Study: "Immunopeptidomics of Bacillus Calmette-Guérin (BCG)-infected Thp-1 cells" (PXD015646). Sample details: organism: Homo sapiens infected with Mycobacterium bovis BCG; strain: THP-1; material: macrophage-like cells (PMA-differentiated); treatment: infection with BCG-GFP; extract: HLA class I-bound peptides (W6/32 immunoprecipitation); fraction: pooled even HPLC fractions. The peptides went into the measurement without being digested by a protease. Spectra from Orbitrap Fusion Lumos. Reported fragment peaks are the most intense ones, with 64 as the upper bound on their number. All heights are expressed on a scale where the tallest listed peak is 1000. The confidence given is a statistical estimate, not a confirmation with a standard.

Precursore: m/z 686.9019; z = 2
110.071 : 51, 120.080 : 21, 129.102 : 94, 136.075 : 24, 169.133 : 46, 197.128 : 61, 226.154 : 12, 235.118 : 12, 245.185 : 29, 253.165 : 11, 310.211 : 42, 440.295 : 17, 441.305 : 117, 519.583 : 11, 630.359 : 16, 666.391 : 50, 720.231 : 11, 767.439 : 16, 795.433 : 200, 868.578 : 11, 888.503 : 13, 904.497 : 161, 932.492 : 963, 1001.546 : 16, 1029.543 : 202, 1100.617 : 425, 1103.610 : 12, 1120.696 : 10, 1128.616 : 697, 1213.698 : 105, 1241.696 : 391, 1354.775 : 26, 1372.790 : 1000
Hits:
1) LRVAPEEHPVLL [very high]
Precursor error: +1.3 ppm
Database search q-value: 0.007
Residues the ladder does not order: V3-A4, P5-E6
Identified fragments:
110.071 → imm H
169.133 → PV-CO internal
197.128 → PV internal
235.118 → HP internal
245.185 → y2
253.165 → b2-NH3
310.211 → PVL internal
440.295 → b4
441.305 → y4
630.359 → y11^2+
666.391 → b6
767.439 → a7
795.433 → b7
904.497 → a8
932.492 → b8
1001.546 → a9
1029.543 → b9
1100.617 → a10
1103.610 → y10
1128.616 → b10
1213.698 → a11
1241.696 → b11
1372.790 → parent